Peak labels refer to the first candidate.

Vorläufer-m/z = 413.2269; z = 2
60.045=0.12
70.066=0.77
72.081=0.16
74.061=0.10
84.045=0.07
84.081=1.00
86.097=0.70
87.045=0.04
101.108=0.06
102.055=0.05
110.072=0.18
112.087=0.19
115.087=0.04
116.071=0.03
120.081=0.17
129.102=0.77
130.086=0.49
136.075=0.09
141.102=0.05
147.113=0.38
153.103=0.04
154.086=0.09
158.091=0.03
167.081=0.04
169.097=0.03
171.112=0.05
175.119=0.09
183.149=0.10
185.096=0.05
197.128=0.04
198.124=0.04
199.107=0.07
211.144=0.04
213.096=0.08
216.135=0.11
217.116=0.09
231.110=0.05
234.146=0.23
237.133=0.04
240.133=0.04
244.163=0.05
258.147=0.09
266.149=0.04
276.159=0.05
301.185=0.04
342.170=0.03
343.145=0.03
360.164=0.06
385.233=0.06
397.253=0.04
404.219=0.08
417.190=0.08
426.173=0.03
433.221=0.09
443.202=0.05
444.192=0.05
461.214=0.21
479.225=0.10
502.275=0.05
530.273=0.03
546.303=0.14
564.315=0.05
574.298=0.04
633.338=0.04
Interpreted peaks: -
First choice: unassigned
Precursor neutral mass: 824.439 Da

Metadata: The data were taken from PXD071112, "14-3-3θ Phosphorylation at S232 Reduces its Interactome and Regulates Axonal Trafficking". organism=Mus musculus. The proteins were cleaved with trypsin. Acquired on LTQ Orbitrap Velos with HCD.